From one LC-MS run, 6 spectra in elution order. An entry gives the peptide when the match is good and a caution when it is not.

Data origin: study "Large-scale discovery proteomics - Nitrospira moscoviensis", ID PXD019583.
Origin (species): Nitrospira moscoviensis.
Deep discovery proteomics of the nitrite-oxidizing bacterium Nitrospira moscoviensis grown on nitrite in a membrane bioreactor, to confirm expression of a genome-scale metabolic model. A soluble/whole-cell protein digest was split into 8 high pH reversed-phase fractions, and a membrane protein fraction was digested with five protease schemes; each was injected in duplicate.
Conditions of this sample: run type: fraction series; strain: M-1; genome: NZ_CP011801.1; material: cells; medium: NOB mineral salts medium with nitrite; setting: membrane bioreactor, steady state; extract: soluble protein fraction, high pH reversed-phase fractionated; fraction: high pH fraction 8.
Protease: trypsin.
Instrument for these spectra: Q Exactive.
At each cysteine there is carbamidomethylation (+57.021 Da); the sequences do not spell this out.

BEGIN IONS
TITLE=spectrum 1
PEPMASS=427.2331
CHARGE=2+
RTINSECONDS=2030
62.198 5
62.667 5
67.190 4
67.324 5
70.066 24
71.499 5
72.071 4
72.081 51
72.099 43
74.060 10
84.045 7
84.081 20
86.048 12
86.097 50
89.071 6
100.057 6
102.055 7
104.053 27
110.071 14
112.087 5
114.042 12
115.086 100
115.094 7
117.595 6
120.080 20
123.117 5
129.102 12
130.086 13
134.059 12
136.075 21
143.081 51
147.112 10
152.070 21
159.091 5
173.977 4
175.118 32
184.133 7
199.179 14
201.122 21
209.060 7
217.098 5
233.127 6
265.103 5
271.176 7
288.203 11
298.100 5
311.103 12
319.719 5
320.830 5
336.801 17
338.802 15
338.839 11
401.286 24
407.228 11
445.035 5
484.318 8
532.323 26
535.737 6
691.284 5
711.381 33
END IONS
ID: AAYM[+15.9949]LIR (98%)
Molecular formula: C38H64N10O10S
Annotation:
m/z 86.097: immonium L/I
m/z 104.053: immonium M
m/z 112.087: immonium R-NH3
m/z 115.086: a2
m/z 136.075: immonium Y
m/z 143.081: b2
m/z 175.118: y1
m/z 271.176: y2-NH3
m/z 288.203: y2
m/z 401.286: y3
m/z 711.381: y5

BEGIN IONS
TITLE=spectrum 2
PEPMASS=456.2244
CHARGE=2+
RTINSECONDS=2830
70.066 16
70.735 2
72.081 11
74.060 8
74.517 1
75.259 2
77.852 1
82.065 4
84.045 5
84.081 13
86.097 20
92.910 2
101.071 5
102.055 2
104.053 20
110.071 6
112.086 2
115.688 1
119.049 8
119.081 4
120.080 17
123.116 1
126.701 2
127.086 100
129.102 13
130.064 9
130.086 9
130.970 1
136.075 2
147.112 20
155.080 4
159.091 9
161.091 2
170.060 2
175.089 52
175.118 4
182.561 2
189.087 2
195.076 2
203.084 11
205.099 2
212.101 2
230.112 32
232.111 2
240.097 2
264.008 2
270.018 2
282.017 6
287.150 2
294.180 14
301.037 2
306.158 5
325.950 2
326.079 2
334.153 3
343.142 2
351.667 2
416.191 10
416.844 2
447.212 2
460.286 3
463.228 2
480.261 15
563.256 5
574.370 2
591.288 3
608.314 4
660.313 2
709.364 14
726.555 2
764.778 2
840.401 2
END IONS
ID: AMTQWFK (99%)
Molecular formula: C43H62N10O10S
Annotation:
m/z 74.060: immonium T
m/z 84.045: immonium Q-NH3
m/z 84.081: immonium K-NH3
m/z 101.071: immonium Q
m/z 104.053: immonium M
m/z 120.080: immonium F
m/z 129.102: y1-H2O
m/z 130.086: y1-NH3
m/z 147.112: y1
m/z 159.091: immonium W
m/z 175.089: a2
m/z 203.084: b2
m/z 294.180: y2
m/z 416.191: int. TQW
m/z 463.228: y3-NH3
m/z 480.261: y3
m/z 563.256: int. TQWF
m/z 591.288: y4-NH3
m/z 608.314: y4
m/z 709.364: y5
m/z 840.401: y6

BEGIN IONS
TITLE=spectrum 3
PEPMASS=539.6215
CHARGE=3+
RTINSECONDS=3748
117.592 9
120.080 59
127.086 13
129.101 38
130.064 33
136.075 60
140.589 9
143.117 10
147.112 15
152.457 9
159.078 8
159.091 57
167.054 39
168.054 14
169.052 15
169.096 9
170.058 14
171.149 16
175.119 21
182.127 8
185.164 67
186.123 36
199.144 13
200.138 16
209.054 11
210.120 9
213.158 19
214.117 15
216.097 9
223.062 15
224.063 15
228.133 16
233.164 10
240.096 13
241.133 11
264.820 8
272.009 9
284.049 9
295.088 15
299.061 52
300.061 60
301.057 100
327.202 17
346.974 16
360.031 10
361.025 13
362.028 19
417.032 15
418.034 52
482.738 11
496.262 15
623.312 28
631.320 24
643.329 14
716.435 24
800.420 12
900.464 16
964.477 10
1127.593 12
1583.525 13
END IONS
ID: VLNVNLTGVFHM[+15.9949]TR (90%)
Molecular formula: C71H117N21O20S
Annotation:
m/z 120.080: immonium F
m/z 175.119: y1
m/z 185.164: a2
m/z 213.158: b2
m/z 327.202: b3
m/z 482.738: y8^2
m/z 496.262: y4-CH4SO
m/z 643.329: y5-CH4SO
m/z 900.464: y8-CH4SO
m/z 964.477: y8
m/z 1127.593: y10-CH4SO

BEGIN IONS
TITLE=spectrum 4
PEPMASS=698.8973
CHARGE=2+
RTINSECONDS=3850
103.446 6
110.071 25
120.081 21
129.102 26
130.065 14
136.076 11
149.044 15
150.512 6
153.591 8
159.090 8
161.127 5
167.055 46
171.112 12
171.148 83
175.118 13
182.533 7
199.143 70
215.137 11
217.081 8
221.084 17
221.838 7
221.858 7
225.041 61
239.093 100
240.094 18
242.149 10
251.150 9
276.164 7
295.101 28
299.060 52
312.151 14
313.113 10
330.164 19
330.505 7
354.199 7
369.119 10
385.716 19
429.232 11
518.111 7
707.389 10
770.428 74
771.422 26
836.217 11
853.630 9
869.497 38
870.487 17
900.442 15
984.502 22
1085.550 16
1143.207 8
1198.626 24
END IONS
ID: VVLTDVPFHLTR (90%)
Molecular formula: C65H105N17O17
Annotation:
m/z 110.071: immonium H
m/z 120.081: immonium F
m/z 171.148: a2
m/z 175.118: y1
m/z 199.143: b2
m/z 276.164: y2
m/z 330.164: int. LTD
m/z 385.716: y6^2
m/z 429.232: int. VLTD
m/z 770.428: y6
m/z 869.497: y7

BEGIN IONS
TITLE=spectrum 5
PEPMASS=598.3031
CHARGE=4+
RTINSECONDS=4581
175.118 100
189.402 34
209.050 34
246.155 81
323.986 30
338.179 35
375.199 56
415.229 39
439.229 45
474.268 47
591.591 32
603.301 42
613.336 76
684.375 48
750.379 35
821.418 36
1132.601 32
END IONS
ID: LVREDAFTSIHIEEFEVEAR (90%)
Molecular formula: C106H164N28O35
Annotation:
m/z 175.118: y1
m/z 246.155: y2
m/z 375.199: y3
m/z 439.229: int. TSIH
m/z 474.268: y4
m/z 603.301: y5
m/z 613.336: b5
m/z 684.375: b6
m/z 750.379: y6
m/z 1132.601: b10

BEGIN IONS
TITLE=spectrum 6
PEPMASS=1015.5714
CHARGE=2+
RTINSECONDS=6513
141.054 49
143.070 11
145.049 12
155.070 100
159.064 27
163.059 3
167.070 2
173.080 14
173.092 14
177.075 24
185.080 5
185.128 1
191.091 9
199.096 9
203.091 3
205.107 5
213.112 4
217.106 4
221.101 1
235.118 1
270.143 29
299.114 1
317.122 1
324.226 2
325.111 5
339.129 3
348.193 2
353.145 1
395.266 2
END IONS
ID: ALYVGAPLLAIGTYLMLPPG (60%); alternatively something else (40%)
Annotation:
m/z 173.092: y2
m/z 185.128: b2
m/z 270.143: y3
m/z 348.193: b3